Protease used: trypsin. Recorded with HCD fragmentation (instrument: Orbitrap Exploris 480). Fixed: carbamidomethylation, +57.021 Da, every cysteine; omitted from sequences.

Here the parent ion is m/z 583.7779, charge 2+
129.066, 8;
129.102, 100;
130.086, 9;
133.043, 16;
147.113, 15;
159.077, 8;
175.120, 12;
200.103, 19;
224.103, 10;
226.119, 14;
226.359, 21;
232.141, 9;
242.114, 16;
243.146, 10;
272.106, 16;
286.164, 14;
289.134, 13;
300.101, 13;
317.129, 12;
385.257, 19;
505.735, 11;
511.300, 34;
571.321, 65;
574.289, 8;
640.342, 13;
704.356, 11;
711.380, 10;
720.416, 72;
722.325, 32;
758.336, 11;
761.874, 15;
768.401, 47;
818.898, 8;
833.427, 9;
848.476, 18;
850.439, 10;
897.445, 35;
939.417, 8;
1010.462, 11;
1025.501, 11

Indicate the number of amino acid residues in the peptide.
10 residues.

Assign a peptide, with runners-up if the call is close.
GVCKPSEFDK (prob. 99%)

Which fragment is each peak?
y(1) (147.113); y(6) (722.325); y(7) (850.439); y(8) (1010.462); y(8)^2 (505.735); b(3) (317.129); b(7) (758.336); y(1)-NH3 (130.086); a(2) (129.102); a(3) (289.134); imm. C(cam) (133.043)
Apparently also in the isolation window: AAGAEGAEPAAPR/2 at m/z 584.29, with y(1) (175.120); b(3) (200.103); y(5) (511.300); y(6) (640.342); y(7) (711.380); y(8) (768.401); y(9) (897.445); y(11) (1025.501)